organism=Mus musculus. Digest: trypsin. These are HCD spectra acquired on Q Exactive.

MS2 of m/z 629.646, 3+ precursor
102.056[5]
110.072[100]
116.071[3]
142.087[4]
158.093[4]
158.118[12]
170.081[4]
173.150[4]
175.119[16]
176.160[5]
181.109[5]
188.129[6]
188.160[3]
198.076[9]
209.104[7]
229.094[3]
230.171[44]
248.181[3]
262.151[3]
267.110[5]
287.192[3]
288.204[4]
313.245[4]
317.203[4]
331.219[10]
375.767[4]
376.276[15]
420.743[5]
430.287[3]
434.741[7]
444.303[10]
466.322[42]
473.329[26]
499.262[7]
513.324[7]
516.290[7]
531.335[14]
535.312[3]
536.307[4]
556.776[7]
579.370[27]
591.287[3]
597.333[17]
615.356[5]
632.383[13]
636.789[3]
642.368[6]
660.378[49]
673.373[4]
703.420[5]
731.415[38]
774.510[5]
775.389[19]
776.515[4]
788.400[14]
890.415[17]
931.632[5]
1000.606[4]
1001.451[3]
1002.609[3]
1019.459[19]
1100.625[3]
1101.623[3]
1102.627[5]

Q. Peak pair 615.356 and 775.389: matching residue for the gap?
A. The two peaks differ by 160.033; this matches cysteine (C) with carbamidomethylation, residue mass 160.031.

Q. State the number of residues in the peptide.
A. A total of 14 residues.

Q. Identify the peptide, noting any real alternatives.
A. [+229.1629]-TLSEAHEDC[+57.0215]VNNIR (99%)

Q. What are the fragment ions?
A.
y1 +R 175.119
y2 +I 288.204
y4 +NN 516.290
y5 +V 615.356
y6 +C[+57.0215] 775.389
y7 +D 890.415
y8 +E 1019.459
b1 +[+229.1629]-T 331.219
b2 +L 444.303
b3 +S 531.335
b4 +E 660.378
b5 +A 731.415
b6^2 +H 434.741
b7^2 +E 499.262
b8^2 +D 556.776
b9^2 +C[+57.0215] 636.789
y1-NH3 158.093
y8-H2O 1001.451
b3-H2O 513.324
b4-H2O 642.368
a4 632.383
a5 703.420
internal AH-CO 181.109
internal AH 209.104
internal NN 229.094
internal HE 267.110
imm E 102.056
imm H 110.072
whole tag 230.171

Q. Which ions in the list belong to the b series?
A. b1, b2, b3, b4, b5, b6, b7, b8 and b9.

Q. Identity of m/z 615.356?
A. mz=615.356; ion=y5; description=the last 5 residues (VNNIR), charge 1+

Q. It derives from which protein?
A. DDB1- and CUL4-associated factor 10 (Dcaf10, A2AKB9), residues 212 to 225.

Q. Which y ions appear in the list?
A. y1, y2, y4, y5, y6, y7 and y8.